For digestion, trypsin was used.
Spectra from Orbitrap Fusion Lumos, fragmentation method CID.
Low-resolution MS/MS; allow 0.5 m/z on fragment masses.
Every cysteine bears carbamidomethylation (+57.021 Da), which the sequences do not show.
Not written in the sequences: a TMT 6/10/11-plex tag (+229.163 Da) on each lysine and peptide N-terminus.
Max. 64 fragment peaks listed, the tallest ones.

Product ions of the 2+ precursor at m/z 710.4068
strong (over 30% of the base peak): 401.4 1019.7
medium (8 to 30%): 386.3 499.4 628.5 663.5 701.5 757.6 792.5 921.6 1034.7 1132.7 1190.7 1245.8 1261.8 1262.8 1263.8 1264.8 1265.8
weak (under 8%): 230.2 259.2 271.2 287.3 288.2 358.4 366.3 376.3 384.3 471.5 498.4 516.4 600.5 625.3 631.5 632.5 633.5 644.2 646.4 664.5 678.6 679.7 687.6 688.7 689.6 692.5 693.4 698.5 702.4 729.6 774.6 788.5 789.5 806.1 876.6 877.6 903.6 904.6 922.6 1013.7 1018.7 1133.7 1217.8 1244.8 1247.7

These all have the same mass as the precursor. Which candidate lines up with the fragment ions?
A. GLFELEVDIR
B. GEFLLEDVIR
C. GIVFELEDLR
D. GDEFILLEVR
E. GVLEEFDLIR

E; GVLEEFDLIR.

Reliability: near certain
Fragment ions: 271.2 y2-NH3; 287.3 b1; 358.4 a2; 384.3 y3-NH3; 386.3 b2; 401.4 y3; 471.5 a3; 499.4 b3 or y4-NH3; 516.4 y4; 600.5 a4; 628.5 b4; 663.5 y5; 664.5 y5 isotope; 701.5 prec-H2O^2; 729.6 a5; 757.6 b5; 792.5 y6; 904.6 b6; 921.6 y7; 922.6 y7 isotope; 1019.7 b7; 1034.7 y8; 1132.7 b8; 1245.8 b9